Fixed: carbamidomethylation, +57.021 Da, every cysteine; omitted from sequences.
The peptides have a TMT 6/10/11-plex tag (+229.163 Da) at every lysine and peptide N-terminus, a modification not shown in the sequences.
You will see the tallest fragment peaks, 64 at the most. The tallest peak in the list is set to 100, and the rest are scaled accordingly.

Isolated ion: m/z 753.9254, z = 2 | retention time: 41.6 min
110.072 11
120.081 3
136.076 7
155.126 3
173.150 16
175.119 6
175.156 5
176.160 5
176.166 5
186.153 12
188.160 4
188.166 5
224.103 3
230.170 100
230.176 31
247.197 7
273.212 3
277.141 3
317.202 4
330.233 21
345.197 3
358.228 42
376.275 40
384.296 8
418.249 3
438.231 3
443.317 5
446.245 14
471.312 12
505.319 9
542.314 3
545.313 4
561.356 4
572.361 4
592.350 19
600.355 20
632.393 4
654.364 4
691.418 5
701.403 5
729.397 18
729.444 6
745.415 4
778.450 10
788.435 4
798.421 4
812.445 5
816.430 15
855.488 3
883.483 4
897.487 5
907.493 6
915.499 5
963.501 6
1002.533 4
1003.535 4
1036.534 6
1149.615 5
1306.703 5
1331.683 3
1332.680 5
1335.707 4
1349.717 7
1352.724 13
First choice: QLEESVSEK (prob. 99%)
Mods: only the fixed ones
Chemical formula: C59[13C]8H113N13[15N]2O23
Mass error: +1.3 ppm
Cleavages seen: 8 of 8
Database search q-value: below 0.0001
Residues the ladder does not order: none
Fragment assignments: [(230.17, "whole tag"), (330.23, "a1+"), (358.23, "b1+"), (376.28, "y1+"), (443.32, "a2+"), (471.31, "b2+"), (505.32, "y2+"), (572.36, "a3+"), (592.35, "y3+"), (600.36, "b3+"), (691.42, "y4+"), (701.40, "a4+"), (729.40, "b4+"), (745.42, "precursor-NH3++"), (778.45, "y5+"), (788.44, "a5+"), (798.42, "b5-H2O+"), (816.43, "b5+"), (897.49, "b6-H2O+"), (907.49, "y6+"), (915.50, "b6+"), (1002.53, "b7+"), (1003.54, "b7+ isotope"), (1036.53, "y7+"), (1149.62, "y8+")]

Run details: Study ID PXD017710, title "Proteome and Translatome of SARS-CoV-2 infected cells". The sample under study is from Homo sapiens. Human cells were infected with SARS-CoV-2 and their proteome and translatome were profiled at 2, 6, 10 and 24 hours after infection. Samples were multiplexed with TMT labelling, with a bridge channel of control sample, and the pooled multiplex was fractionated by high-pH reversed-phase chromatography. Recorded for this sample: run type: fraction series; material: cells; fraction: 2. Proteolysis was carried out with trypsin. The instrument in this experiment was Q Exactive HF; ions were fragmented by HCD.